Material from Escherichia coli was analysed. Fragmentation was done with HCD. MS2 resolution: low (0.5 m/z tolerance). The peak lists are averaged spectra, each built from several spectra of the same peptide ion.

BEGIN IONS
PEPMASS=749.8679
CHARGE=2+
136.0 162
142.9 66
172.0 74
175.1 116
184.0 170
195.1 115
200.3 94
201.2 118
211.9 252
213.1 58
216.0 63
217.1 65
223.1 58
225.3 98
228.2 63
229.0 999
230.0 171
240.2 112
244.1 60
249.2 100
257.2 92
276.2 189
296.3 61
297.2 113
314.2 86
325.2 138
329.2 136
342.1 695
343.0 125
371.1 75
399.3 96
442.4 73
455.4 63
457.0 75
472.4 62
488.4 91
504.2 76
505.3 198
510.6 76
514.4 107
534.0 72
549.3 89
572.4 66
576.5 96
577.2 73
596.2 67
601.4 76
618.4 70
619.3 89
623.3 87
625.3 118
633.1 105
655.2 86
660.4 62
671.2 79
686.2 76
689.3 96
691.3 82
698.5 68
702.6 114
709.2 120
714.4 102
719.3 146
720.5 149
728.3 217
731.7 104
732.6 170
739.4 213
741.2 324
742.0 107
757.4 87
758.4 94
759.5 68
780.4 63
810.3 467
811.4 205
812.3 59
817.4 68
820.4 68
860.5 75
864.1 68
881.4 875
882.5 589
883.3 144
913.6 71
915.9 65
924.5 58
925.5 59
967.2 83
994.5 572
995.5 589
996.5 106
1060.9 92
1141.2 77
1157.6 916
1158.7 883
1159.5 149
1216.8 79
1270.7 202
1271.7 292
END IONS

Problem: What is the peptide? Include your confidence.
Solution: NNIYLAANYGETR (99%)

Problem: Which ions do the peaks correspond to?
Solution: 136.0 (imm. Y) | 175.1 (y1) | 201.2 (a2) | 229.0 (b2) | 276.2 (y2) | 314.2 (a3) | 325.2 (b3-NH3) | 342.1 (b3) | 505.3 (b4) | 601.4 (b5-NH3) | 618.4 (b5) | 625.3 (y5) | 689.3 (b6) | 739.4 (y6) | 741.2 (precursor-H2O++) | 810.3 (y7) | 811.4 (y7 isotope) | 881.4 (y8) | 882.5 (y8 isotope) | 994.5 (y9) | 1157.6 (y10) | 1270.7 (y11)

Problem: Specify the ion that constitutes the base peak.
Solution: Identity of m/z 229.0: b2 - the first 2 residues (NN), charge 1+.

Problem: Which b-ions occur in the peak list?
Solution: b2, b3, b4, b5 and b6.